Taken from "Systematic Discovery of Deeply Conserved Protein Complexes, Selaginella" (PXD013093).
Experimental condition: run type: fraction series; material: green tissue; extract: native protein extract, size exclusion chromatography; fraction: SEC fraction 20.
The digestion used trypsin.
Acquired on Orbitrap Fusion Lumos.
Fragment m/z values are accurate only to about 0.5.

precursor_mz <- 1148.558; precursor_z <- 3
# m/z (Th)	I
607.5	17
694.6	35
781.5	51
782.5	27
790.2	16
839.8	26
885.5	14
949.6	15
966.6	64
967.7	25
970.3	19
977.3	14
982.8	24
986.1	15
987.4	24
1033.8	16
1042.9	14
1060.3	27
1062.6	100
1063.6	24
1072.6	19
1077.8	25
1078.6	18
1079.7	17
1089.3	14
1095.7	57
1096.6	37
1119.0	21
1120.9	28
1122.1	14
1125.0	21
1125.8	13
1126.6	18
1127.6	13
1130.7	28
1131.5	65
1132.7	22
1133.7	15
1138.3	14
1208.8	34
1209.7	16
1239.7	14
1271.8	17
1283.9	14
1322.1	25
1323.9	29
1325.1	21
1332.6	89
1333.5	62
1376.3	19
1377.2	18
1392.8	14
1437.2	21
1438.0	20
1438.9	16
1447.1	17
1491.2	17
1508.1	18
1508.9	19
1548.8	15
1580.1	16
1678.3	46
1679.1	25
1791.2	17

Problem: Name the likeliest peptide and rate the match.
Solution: EEALQNLSEFQFAAVLFNALLENASSEESSR [0.99]

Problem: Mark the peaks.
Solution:
1332.6 → b24^2+
966.6 → y9
1095.7 → y10
781.5 → y7
1096.6 → y10 iso1
694.6 → y6
1208.8 → y11
782.5 → y7 iso1
839.8 → b15^2+
967.7 → y9 iso1
1119.0 → b20^2+
1508.9 → b13 iso1
1508.1 → b13
1791.2 → b16
607.5 → y5
1209.7 → y11 iso1
1392.8 → y13

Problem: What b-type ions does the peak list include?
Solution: b13, b15, b16, b20 and b24.

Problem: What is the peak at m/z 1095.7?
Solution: The m/z 1095.7 peak is y10, meaning the last 10 residues (ENASSEESSR), charge 1+.

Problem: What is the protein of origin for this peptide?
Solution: ATP synthase subunit gamma, mitochondrial (SELMODRAFT_168610, D8R704), residues 251 to 281; the same sequence is also encoded elsewhere (other genes: 1).